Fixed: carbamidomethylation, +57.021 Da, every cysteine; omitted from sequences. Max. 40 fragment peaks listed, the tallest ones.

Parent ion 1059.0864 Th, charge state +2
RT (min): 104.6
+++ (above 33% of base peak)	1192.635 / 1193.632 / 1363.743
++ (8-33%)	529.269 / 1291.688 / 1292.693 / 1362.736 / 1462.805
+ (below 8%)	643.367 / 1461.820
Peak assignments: 529.269 y4, 1192.635 y11, 1193.632 y11 isotope, 1291.688 y12, 1292.693 y12 isotope, 1362.736 y13, 1363.743 y13 isotope, 1461.820 y14
Rank 1: ALLDTAAVAVPLGGPELPQER, probability 90%
Formula: C94H157N25O30; Theoretical neutral mass: 2116.1528 Da; Precursor mass error: +2.6 ppm; Share of listed intensity explained: 94%; Bond coverage: 5 of 20; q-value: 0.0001; From protein: 4-aminobutyrate aminotransferase (gabT, A0A4Y4B4Y3); Observed mass: 2116.158 Da

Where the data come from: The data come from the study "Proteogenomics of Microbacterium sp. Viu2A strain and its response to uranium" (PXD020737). Taxonomy: Microbacterium sp. Sample details: strain: Viu2A. The peptides come from proteins digested with trypsin. Acquired on Q Exactive HF.